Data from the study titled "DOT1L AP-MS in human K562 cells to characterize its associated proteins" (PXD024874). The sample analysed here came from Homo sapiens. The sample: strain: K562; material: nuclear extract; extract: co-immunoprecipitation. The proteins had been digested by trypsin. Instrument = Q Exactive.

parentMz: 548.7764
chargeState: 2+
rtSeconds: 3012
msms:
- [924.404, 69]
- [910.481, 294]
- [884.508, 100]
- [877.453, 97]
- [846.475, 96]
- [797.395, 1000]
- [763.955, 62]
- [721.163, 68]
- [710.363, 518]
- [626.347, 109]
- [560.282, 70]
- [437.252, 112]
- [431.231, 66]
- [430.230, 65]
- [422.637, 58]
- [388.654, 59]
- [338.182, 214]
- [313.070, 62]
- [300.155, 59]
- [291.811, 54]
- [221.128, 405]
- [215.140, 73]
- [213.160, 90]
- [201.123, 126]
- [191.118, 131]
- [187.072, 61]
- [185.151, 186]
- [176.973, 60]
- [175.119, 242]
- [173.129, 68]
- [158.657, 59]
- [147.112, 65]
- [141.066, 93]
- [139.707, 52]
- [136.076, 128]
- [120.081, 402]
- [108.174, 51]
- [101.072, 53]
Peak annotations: 136.076 imm. Y, 173.129 int. LS-CO, 175.119 y1, 187.072 b2, 201.123 int. LS, 213.160 int. LV, 300.155 b3, 338.182 y2, 437.252 y3, 710.363 y5, 797.395 y6, 910.481 y7
Leading candidate: ADLSC(cam)LVYR (99%)
Mods: carbamidomethylation on C5; Monoisotopic mass: 1095.5383 Da; Error: -0.0 ppm; Explained intensity: 52%; Taxon: Homo sapiens; Precursor neutral mass: 1095.538 Da